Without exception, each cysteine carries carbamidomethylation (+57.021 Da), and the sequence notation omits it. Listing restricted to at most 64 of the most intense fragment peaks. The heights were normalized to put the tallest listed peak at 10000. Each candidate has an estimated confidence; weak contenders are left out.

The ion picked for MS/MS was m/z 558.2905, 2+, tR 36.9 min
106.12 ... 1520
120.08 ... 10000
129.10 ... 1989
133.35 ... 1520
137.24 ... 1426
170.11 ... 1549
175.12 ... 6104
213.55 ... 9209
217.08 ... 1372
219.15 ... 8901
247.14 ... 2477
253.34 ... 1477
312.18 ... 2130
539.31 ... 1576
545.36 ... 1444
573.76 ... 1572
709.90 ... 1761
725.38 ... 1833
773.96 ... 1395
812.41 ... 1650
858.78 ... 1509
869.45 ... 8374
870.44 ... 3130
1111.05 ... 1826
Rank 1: VFGSWNLHR
Chance of being right: 99%
PTMs: none | Molecular formula: C52H74N16O12 | Matched intensity: 57% | Bonds covered: 6 of 8 | Neutral mass: 1114.566 Da | Order not shown by the fragments: V1-F2, N6-L7
Fragment annotation:
| m/z | ion |
|---|---|
| 120.08 | imm F |
| 175.12 | y1 |
| 219.15 | a2 |
| 247.14 | b2 |
| 312.18 | y2 |
| 539.31 | y4 |
| 725.38 | y5 |
| 812.41 | y6 |
| 869.45 | y7 |

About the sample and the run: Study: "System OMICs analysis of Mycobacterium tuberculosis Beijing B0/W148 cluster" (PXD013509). Material from Mycobacterium tuberculosis was analysed. The sample: material: cells; medium: Middlebrook 7H9 with OADC; extract: whole-cell lysate, in-gel trypsin digest. The protease here was trypsin. These spectra were measured on Q Exactive.